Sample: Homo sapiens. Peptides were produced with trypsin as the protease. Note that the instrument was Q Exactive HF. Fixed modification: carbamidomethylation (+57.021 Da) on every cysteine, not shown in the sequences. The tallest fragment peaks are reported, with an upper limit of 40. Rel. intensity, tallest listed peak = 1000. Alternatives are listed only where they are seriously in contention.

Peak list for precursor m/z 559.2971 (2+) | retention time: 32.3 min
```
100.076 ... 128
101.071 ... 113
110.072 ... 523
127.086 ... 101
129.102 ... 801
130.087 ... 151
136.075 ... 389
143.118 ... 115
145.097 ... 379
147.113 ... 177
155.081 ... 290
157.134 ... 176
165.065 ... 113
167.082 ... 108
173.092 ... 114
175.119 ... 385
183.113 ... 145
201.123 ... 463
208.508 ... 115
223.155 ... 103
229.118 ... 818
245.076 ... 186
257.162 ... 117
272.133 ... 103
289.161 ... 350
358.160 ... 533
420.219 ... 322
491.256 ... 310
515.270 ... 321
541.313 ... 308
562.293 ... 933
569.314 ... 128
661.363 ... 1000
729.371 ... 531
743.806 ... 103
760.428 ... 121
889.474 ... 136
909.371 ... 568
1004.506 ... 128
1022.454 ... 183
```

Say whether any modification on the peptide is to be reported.
Negative.

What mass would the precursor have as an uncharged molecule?
It is 1116.580 Da, since (m/z − 1.00728) × 2 gives that value.

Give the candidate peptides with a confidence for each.
LDEVVAAGSTR
Confidence: 0.99

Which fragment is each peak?
175.119 y1 | 201.123 a2 | 229.118 b2 | 245.076 int(DE) | 358.160 b3 | 420.219 y4 | 491.256 y5 | 562.293 y6 | 661.363 y7 | 760.428 y8 | 889.474 y9 | 1004.506 y10

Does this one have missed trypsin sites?
There are none.

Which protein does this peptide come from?
Medium-chain acyl-CoA ligase ACSF2, mitochondrial (ACSF2, Q96CM8), residues 229 to 239.

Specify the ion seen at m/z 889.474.
m/z: 889.474 | Ion: y9 | Description: the last 9 residues (EVVAAGSTR), charge 1+

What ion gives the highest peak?
You are looking at y7 at m/z 661.363, which corresponds to the last 7 residues (VAAGSTR), charge 1+.